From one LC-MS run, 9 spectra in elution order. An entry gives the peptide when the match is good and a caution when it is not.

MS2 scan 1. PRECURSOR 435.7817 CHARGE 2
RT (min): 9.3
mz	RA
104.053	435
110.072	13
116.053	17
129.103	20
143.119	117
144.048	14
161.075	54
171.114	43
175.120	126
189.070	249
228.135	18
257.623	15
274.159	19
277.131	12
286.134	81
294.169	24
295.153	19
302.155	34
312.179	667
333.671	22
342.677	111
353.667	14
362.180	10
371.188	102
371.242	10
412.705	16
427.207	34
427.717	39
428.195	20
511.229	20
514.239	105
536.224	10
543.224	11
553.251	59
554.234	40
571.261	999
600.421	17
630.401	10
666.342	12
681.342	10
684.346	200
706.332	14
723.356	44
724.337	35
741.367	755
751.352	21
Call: NGVVVVRK [0.60]
Peak assignments: 600.421 y5 | 129.103 y1-H2O
Apparently also in the isolation window: MGIGSDHR/2 at m/z 436.71, with 175.120 y1 | 189.070 b2 | 302.155 b3 | 312.179 y2 | 427.207 y3 | 514.239 y4 | 571.261 y5 | 684.346 y6 | 741.367 y7

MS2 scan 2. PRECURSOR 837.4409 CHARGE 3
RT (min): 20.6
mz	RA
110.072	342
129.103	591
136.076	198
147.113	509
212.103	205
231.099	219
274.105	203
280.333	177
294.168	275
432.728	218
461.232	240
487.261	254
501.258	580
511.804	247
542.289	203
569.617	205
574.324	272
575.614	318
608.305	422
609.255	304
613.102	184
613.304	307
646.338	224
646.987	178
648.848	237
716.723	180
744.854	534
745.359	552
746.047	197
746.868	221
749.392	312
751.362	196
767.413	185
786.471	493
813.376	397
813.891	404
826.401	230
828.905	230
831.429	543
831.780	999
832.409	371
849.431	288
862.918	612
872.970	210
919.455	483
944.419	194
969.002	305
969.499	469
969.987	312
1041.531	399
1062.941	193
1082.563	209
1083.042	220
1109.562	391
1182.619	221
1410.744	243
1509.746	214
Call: HRPQFTPHVDTGDHVIVINAEK [0.99]
Elemental formula: C111H172N34O33
Peak assignments: 147.113 y1 | 461.232 y4 | 574.324 y5 | 786.471 y7 | 511.804 y9²⁺ | 1410.744 y13 | 294.168 b2 | 432.728 b7²⁺ | 501.258 b8²⁺ | 608.305 b10²⁺ | 744.854 b13²⁺ | 813.376 b14²⁺ | 862.918 b15²⁺ | 919.455 b16²⁺ | 969.002 b17²⁺ | 1082.563 b19²⁺ | 1182.619 b21²⁺ | 129.103 y1-H2O | 749.392 b6-H2O | 1109.562 b20-NH3²⁺ | 831.429 precursor-H2O³⁺ | 274.105 int. DTG | 110.072 immonium H | 745.359 b13²⁺ isotope | 969.499 b17²⁺ isotope

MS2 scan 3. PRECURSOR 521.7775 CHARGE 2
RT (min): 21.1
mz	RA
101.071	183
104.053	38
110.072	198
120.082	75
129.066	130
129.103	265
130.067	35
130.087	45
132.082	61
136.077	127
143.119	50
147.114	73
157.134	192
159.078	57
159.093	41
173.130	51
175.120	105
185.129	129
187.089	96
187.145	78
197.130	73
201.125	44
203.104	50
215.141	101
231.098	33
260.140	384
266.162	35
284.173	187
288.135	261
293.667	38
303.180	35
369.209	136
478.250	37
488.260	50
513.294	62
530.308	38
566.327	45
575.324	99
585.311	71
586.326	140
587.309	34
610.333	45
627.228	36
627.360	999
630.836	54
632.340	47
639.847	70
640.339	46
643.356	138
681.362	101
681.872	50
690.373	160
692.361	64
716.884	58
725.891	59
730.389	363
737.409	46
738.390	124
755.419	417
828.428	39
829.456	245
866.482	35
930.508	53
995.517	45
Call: TWQPNLQR [0.99]
Elemental formula: C46H71N15O13
Peak assignments: 175.120 y1 | 303.180 y2 | 530.308 y4 | 627.360 y5 | 755.419 y6 | 288.135 b2 | 610.333 y5-NH3 | 738.390 y6-NH3 | 260.140 a2 | 101.071 immonium Q | 159.093 immonium W
Apparently also in the isolation window: LTVSGPLGGSR/2 at m/z 522.30, with 215.141 b2 | 643.356 y7 | 730.389 y8 | 829.456 y9 | 930.508 y10

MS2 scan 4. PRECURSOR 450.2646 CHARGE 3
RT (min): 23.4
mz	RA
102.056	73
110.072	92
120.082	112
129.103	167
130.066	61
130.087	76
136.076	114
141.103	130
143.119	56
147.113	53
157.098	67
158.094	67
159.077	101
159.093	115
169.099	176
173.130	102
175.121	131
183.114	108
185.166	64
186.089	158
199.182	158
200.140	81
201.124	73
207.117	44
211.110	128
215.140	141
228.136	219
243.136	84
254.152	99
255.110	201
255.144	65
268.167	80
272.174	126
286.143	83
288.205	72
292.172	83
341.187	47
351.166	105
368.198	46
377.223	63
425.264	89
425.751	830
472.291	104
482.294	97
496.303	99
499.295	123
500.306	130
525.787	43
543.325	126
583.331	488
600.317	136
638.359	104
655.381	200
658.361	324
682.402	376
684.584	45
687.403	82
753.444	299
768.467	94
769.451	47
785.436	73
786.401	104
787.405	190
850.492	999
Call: LNASLPAVSAHIR [0.99]
Elemental formula: C59H101N19O17
Peak assignments: 175.121 y1 | 288.205 y2 | 425.264 y3 | 496.303 y4 | 583.331 y5 | 292.172 y5²⁺ | 682.402 y6 | 753.444 y7 | 377.223 y7²⁺ | 850.492 y8 | 425.751 y8²⁺ | 482.294 y9²⁺ | 228.136 b2 | 499.295 b5 | 158.094 y1-NH3 | 211.110 b2-NH3 | 368.198 b4-H2O | 200.140 a2 | 141.103 int. PA-CO | 159.077 int. AS | 169.099 int. PA | 173.130 int. SL-CO | 183.114 int. SL-H2O | 186.089 int. NA | 201.124 int. SL | 268.167 int. PAV | 110.072 immonium H

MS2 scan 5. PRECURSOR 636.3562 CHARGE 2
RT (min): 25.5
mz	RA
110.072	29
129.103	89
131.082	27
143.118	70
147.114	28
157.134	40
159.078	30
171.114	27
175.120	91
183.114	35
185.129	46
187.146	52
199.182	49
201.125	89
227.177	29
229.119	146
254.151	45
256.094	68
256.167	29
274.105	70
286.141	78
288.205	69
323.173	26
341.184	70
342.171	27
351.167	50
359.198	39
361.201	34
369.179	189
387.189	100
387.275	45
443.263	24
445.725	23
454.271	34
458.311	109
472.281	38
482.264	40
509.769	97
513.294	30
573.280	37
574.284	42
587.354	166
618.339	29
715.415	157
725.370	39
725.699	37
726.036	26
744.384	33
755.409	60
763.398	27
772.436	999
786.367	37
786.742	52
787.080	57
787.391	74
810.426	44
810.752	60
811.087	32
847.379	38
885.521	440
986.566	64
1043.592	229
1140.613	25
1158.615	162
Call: LDGTLGQEAVLR [0.99]
Elemental formula: C54H94N16O19
Peak assignments: 175.120 y1 | 288.205 y2 | 387.275 y3 | 458.311 y4 | 587.354 y5 | 715.415 y6 | 772.436 y7 | 885.521 y8 | 443.263 y8²⁺ | 986.566 y9 | 1043.592 y10 | 1158.615 y11 | 229.119 b2 | 286.141 b3 | 387.189 b4 | 755.409 y7-NH3 | 513.294 y10-H2O²⁺ | 1140.613 y11-H2O | 369.179 b4-H2O | 482.264 b5-H2O | 201.125 a2 | 359.198 a4 | 131.082 int. GT-CO | 143.118 int. LG-CO | 159.078 int. GT | 171.114 int. LG | 256.094 int. DGT-H2O | 274.105 int. DGT

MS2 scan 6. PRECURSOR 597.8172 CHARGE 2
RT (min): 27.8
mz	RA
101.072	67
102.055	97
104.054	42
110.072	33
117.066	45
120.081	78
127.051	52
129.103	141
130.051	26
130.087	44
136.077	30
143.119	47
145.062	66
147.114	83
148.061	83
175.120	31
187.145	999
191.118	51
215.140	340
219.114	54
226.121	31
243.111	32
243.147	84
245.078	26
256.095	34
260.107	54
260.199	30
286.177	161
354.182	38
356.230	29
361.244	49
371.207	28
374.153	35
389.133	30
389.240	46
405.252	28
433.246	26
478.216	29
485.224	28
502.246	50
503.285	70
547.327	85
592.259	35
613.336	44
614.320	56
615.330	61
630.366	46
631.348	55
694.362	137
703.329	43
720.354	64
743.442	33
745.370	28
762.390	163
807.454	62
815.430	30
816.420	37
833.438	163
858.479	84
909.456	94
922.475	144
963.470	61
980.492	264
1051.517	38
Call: TIAFMQNKIE [0.99]
Elemental formula: C53H87N13O16S
Peak assignments: 148.061 y1 | 389.240 y3 | 503.285 y4 | 631.348 y5 | 762.390 y6 | 909.456 y7 | 980.492 y8 | 215.140 b2 | 286.177 b3 | 433.246 b4 | 130.051 y1-H2O | 613.336 y5-H2O | 614.320 y5-NH3 | 963.470 y8-NH3 | 187.145 a2 | 405.252 a4 | 191.118 int. AF-CO | 219.114 int. AF | 243.111 int. QN | 243.147 int. NK | 260.107 int. MQ | 356.230 int. NKI | 371.207 int. QNK | 374.153 int. MQN | 478.216 int. AFMQ | 502.246 int. MQNK | 101.072 immonium Q | 102.055 immonium E | 104.054 immonium M | 120.081 immonium F
Apparently also in the isolation window: GSEDIM(ox)WTIK/2 at m/z 598.29, with 145.062 b2 | 147.114 y1 | 260.199 y2 | 361.244 y3 | 389.133 b4 | 547.327 y4 | 694.362 y5 | 922.475 y7 | 1051.517 y8

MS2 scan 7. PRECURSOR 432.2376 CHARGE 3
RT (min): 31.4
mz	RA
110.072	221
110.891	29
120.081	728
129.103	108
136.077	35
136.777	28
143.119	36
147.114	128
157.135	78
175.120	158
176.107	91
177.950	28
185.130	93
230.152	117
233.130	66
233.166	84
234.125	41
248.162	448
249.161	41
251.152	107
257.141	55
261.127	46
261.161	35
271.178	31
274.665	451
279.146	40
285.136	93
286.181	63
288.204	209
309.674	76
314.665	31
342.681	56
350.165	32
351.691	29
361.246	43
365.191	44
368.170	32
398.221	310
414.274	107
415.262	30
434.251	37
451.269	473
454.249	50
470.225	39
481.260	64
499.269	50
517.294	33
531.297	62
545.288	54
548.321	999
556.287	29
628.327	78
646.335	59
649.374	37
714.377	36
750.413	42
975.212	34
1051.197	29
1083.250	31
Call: FLHFTTPYLR [0.99]
Elemental formula: C64H91N15O14
Peak assignments: 175.120 y1 | 288.204 y2 | 451.269 y3 | 548.321 y4 | 274.665 y4²⁺ | 649.374 y5 | 750.413 y6 | 261.161 b2 | 398.221 b3 | 545.288 b4 | 646.335 b5 | 271.178 y2-NH3 | 531.297 y4-NH3 | 628.327 b5-H2O | 314.665 b5-H2O²⁺ | 365.191 b6-H2O²⁺ | 233.166 a2 | 517.294 a4 | 251.152 int. LH | 257.141 int. HF-CO | 285.136 int. HF | 499.269 int. LHFT | 110.072 immonium H | 120.081 immonium F | 136.077 immonium Y

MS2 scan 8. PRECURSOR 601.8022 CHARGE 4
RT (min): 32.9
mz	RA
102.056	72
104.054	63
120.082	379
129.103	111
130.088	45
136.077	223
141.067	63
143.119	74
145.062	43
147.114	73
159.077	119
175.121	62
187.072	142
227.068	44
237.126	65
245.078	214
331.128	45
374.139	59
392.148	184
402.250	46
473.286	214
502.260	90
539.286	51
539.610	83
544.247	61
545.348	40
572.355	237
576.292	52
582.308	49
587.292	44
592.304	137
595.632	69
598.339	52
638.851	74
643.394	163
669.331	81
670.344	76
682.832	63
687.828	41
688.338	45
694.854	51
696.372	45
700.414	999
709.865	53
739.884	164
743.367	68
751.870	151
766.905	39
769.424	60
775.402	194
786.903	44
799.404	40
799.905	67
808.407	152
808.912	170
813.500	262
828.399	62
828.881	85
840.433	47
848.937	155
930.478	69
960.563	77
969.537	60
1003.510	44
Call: SGGELTYFASDIAYHADKFRR [0.99]
Elemental formula: C108H158N30O33
Peak assignments: 175.121 y1 | 582.308 y9²⁺ | 638.851 y10²⁺ | 696.372 y11²⁺ | 739.884 y12²⁺ | 775.402 y13²⁺ | 848.937 y14²⁺ | 930.478 y15²⁺ | 145.062 b2 | 331.128 b4 | 840.433 y14-NH3²⁺ | 102.056 immonium E | 120.082 immonium F | 136.077 immonium Y

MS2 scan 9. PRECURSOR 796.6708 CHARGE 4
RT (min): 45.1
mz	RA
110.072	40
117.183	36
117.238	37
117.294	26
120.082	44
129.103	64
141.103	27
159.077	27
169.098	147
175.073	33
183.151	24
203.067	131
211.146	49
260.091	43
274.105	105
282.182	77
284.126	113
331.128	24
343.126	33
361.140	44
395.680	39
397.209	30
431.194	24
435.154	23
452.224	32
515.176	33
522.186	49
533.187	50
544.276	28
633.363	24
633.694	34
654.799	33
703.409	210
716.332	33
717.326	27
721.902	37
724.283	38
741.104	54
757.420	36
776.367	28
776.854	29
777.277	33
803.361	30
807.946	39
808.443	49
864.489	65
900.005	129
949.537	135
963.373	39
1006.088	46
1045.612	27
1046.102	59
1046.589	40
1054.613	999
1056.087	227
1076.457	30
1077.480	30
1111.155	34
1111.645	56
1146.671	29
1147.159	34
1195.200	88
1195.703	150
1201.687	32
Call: SDASGDFDPAIPIVALTAHALKGDRETFLR [0.99]
Elemental formula: C141H223N39O45
Peak assignments: 721.902 y12²⁺ | 757.420 y13²⁺ | 807.946 y14²⁺ | 864.489 y15²⁺ | 900.005 y16²⁺ | 949.537 y17²⁺ | 633.363 y17³⁺ | 1006.088 y18²⁺ | 1054.613 y19²⁺ | 703.409 y19³⁺ | 1111.155 y20²⁺ | 741.104 y20³⁺ | 1146.671 y21²⁺ | 1195.200 y22²⁺ | 203.067 b2 | 274.105 b3 | 361.140 b4 | 533.187 b6 | 963.373 b10 | 1076.457 b11 | 1045.612 y19-H2O²⁺ | 1046.102 y19-NH3²⁺ | 343.126 b4-H2O | 515.176 b6-H2O | 777.277 b8-H2O | 175.073 a2 | 141.103 int. PA-CO | 159.077 int. AS | 169.098 int. PA | 183.151 int. IP-CO | 211.146 int. IP | 260.091 int. SGD | 282.182 int. PAI | 284.126 int. DPA | 331.128 int. DASG | 397.209 int. DPAI | 431.194 int. FDPA | 435.154 int. GDFD | 110.072 immonium H | 120.082 immonium F | 633.694 y17³⁺ isotope | 808.443 y14²⁺ isotope | 1195.703 y22²⁺ isotope

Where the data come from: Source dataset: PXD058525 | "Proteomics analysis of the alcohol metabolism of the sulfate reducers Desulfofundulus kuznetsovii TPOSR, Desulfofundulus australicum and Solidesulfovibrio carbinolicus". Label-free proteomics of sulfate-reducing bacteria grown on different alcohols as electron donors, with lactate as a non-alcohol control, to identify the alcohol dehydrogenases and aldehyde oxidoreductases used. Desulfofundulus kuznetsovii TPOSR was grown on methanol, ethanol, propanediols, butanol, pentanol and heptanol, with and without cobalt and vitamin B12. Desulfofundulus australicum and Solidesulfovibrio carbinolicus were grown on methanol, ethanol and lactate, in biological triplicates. Recorded for this sample: material: cells; genotype: wild type; treatment: electron donor: methanol; dose: 20 mM; medium: sulfate basal medium with cobalt and vitamin B12; time: mid-exponential phase. Proteins were proteolysed with trypsin. For these measurements the instrument was Orbitrap Exploris 480 and fragmentation was done by HCD.